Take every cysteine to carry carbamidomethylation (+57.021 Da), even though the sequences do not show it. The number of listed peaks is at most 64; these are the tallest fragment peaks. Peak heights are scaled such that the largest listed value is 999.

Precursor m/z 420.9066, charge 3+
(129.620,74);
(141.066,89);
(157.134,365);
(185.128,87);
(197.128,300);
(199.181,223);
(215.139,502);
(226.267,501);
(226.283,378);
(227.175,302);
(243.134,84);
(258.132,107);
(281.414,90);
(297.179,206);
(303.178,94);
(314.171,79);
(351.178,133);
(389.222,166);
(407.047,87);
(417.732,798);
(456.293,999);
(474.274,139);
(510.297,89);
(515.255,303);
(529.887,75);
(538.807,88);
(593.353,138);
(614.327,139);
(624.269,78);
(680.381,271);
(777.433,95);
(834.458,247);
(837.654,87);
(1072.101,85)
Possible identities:
#1 ELALGPSHPAIR: 99%
Modified residues: none; Calculated mass: 1259.6986 Da; Matched intensity: 56%; Cleavages seen: 7 of 11; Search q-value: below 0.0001; Protein: Aspartate aminotransferase (CHLRE_09g387726v5, A8J129); Protein positions: 105-116; Protein's organism: Chlamydomonas reinhardtii; Measured neutral mass: 1259.698 Da
Fragment matches: y4 at 456.293, y5 at 593.353, y5++ at 297.179, y6 at 680.381, y7 at 777.433, y7++ at 389.222, y8 at 834.458, y8++ at 417.732, y9++ at 474.274, b2 at 243.134, b3 at 314.171, a2 at 215.139, internal LA-CO at 157.134, internal LA at 185.128

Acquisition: The study covers Synechocystis sp. PCC 6803 and Chlamydomonas reinhardtii. The sample: extract: co-immunoprecipitation eluate, in-gel trypsin digest. Peptides were generated by digestion with trypsin. Fragmentation by HCD.